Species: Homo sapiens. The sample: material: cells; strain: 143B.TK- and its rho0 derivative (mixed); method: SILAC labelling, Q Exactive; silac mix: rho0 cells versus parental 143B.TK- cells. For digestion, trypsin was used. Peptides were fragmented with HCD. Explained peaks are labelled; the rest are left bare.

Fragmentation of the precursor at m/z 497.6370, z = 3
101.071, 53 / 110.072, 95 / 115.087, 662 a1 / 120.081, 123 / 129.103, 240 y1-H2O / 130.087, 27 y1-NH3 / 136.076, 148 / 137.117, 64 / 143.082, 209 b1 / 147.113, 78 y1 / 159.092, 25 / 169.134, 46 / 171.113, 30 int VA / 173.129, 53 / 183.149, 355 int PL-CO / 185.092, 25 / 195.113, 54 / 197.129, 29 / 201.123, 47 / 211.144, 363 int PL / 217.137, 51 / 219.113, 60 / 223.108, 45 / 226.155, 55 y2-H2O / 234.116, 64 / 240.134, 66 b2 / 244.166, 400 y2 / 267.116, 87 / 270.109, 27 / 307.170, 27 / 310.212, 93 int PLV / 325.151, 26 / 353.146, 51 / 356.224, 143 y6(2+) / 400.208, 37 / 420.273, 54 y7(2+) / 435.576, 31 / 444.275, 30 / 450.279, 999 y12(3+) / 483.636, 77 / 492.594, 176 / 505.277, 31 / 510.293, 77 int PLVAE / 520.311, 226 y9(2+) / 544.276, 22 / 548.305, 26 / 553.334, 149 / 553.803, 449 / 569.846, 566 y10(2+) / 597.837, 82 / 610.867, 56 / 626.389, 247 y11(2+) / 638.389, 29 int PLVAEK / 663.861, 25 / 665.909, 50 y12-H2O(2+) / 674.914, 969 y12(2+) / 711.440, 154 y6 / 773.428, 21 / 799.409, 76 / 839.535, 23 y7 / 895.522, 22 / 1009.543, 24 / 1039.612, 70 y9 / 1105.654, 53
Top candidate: [+43.0058]-VPLVAEKPLKEPK
Assignment confidence: 99%
Chemical formula: C69H119N17O19 | Calculated monoisotopic mass: 1489.8868 Da | Error: +1.6 ppm | Matched intensity: 70% | Bonds covered: 8 of 12 | Protein: Glycine--tRNA ligase (GARS1, P41250) | Species: Homo sapiens | Measured neutral mass: 1489.889 Da